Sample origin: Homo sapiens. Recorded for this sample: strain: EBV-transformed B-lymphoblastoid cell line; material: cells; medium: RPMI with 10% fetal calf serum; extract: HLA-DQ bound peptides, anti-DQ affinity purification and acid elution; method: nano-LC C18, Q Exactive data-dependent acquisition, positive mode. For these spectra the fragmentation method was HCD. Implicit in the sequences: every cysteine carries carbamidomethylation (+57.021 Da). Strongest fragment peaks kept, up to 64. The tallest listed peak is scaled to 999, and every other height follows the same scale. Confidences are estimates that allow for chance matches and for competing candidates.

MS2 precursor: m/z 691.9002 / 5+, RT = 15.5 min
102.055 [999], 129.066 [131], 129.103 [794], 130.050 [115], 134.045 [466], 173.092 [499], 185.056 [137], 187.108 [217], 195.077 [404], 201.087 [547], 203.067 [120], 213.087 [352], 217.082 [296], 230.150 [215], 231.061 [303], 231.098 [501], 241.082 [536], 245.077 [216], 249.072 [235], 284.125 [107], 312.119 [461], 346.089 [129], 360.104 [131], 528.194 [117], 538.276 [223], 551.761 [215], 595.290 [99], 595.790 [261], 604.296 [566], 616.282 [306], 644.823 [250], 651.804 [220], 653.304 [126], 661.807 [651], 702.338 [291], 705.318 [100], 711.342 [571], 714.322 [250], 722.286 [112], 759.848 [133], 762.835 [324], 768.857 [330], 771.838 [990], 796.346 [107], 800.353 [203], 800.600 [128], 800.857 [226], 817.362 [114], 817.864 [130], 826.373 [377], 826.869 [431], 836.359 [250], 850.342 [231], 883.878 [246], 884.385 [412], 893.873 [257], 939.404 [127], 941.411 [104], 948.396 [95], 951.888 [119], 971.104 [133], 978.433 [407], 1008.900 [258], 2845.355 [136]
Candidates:
  EEAESATGKRAAEDDEDDDVDTKKQKTDEDD, very likely, 90%
PTMs: none; Chemical formula: C135H215N39O67; Error: +0.9 ppm; Explained intensity: 71%; Protein match: Prothymosin alpha (PTMA, P06454); Location: 81-111; Species: Homo sapiens; Precursor neutral mass: 3454.465 Da; Stretches of unproven order: E1-D15, T22-K23, K26-E29
Peaks accounted for:
102.055 [999] [a(1)], 129.066 [131] [?], 129.103 [794] [?], 130.050 [115] [?], 134.045 [466] [y(1)], 173.092 [499] [internal AT], 185.056 [137] [?], 187.108 [217] [?], 195.077 [404] [?], 201.087 [547] [internal EA], 203.067 [120] [?], 213.087 [352] [?], 217.082 [296] [internal ES], 230.150 [215] [internal TK], 231.061 [303] [y(2)-H2O], 231.098 [501] [a(2)], 241.082 [536] [b(2)-H2O], 245.077 [216] [internal ED], 249.072 [235] [y(2)], 284.125 [107] [?], 312.119 [461] [b(3)-H2O], 346.089 [129] [internal DDD], 360.104 [131] [y(3)-H2O], 528.194 [117] [b(5)-H2O], 538.276 [223] [?], 551.761 [215] [?], 595.290 [99] [y(10)-H2O(2+)], 595.790 [261] [?], 604.296 [566] [y(10)(2+)], 616.282 [306] [?], 644.823 [250] [?], 651.804 [220] [?], 653.304 [126] [?], 661.807 [651] [y(11)(2+)], 702.338 [291] [y(12)-H2O(2+)], 705.318 [100] [?], 711.342 [571] [y(12)(2+)], 714.322 [250] [b(14)-H2O(2+)], 722.286 [112] [y(6)], 759.848 [133] [y(13)-H2O(2+)], 762.835 [324] [?], 768.857 [330] [y(13)(2+)], 771.838 [990] [b(15)-H2O(2+)], 796.346 [107] [?], 800.353 [203] [?], 800.600 [128] [?], 800.857 [226] [?], 817.362 [114] [y(14)-H2O(2+)], 817.864 [130] [y(14)-NH3(2+)], 826.373 [377] [y(14)(2+)], 826.869 [431] [y(14)(2+) iso1], 836.359 [250] [b(16)-H2O(2+)], 850.342 [231] [y(7)], 883.878 [246] [y(15)(2+)], 884.385 [412] [y(15)(2+) iso1], 893.873 [257] [b(17)-H2O(2+)], 939.404 [127] [y(16)-H2O(2+)], 941.411 [104] [?], 948.396 [95] [y(16)(2+)], 951.888 [119] [b(18)-NH3(2+)], 971.104 [133] [?], 978.433 [407] [y(8)], 1008.900 [258] [b(19)-H2O(2+)], 2845.355 [136] [?]